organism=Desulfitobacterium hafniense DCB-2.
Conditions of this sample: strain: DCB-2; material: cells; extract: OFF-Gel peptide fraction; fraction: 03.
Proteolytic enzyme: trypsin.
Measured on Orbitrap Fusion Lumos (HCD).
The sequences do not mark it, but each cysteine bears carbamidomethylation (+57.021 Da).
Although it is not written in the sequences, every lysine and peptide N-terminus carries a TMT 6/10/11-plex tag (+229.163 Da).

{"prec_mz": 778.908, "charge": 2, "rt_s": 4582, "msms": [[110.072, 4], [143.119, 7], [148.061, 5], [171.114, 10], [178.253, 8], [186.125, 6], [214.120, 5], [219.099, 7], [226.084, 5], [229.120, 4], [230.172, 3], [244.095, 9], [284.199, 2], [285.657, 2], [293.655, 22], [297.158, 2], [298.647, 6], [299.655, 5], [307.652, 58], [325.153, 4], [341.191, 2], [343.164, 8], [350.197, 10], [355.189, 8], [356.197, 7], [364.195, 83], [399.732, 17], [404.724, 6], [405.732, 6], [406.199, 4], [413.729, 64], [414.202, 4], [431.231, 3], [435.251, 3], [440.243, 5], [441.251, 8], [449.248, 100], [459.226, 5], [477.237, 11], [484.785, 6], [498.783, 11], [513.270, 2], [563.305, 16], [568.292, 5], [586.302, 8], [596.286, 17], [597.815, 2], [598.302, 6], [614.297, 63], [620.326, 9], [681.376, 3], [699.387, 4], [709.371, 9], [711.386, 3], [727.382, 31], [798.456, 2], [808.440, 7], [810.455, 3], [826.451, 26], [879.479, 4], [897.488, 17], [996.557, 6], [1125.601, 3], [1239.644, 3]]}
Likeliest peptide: CAH(+15.99)LVAVENVAE, doubtful
Identified fragments:
mz,ion
110.072,imm(H)
143.119,int. VA-CO
148.061,y1
171.114,int. VA
186.125,int. NV-CO
214.120,int. NV
219.099,y2
226.084,int. EN-H2O
229.120,int. VE
230.172,tag ion
244.095,int. EN
284.199,int. LVA
325.153,int. VEN-H2O
343.164,int. VEN
414.202,y4-H2O
440.243,b6-H2O 2+
449.248,b6 2+
498.783,b7 2+
563.305,b8 2+
586.302,a3
596.286,b3-H2O
614.297,b3
620.326,b9 2+
699.387,a4
709.371,b4-H2O
727.382,b4
798.456,a5
808.440,b5-H2O
826.451,b5
879.479,b6-H2O
897.488,b6
996.557,b7
1125.601,b8
1239.644,b9